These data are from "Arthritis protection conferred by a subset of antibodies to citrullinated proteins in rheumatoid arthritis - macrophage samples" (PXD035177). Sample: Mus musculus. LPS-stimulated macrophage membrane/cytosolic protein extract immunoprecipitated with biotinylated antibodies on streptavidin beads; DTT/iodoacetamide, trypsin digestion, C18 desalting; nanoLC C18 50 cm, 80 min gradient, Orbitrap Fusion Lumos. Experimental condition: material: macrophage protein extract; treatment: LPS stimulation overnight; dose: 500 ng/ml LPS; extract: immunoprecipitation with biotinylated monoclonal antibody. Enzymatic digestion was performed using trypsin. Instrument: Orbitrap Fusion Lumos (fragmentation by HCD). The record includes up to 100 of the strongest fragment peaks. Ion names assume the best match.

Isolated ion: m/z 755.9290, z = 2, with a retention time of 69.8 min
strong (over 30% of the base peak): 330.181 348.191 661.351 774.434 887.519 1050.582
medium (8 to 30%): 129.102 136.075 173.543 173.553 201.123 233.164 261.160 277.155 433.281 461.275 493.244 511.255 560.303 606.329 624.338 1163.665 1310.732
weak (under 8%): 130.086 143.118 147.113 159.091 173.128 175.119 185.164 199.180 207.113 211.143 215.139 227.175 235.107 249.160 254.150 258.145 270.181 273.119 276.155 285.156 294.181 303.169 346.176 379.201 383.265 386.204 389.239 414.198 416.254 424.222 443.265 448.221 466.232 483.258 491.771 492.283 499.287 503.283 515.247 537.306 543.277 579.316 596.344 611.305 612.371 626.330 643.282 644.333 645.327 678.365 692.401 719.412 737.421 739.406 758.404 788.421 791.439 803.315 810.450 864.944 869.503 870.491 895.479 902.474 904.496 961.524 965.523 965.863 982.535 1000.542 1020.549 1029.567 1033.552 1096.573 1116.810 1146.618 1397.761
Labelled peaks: 147.11 y1; 276.16 y2; 389.24 y3; 503.28 y4; 560.30 y5; 661.35 y6; 774.43 y7; 887.52 y8; 1050.58 y9; 1163.67 y10; 1310.73 y11; 1397.76 y12; 201.12 b2; 348.19 b3; 461.28 b4; 624.34 b5; 737.42 b6; 129.10 y1-H2O; 130.09 y1-NH3; 258.15 y2-H2O; 543.28 y5-NH3; 869.50 y8-H2O; 870.49 y8-NH3; 1033.55 y9-NH3; 330.18 b3-H2O; 443.27 b4-H2O; 606.33 b5-H2O; 719.41 b6-H2O; 173.13 a2; 433.28 a4; 596.34 a5; 199.18 LI-CO internal; 207.11 SF-CO internal; 215.14 IT internal; 227.18 LI internal; 233.16 FL-CO internal; 235.11 SF internal; 249.16 LY-CO internal; 261.16 FL internal; 273.12 TGN internal; 277.16 LY internal; 285.16 GNL internal; 386.20 ITGN internal; 414.20 GNLE internal; 424.22 FLY internal; 511.26 SFLY internal; 537.31 FLYL internal; 136.08 imm. Y
Peptide call: LSFLYLITGNLEK
Certainty: 99%
Modifications: none; Formula: C72H115N15O20; Calculated monoisotopic mass: 1509.8443 Da; Precursor mass error: -0.6 ppm; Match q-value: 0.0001; Observed mass: 1509.843 Da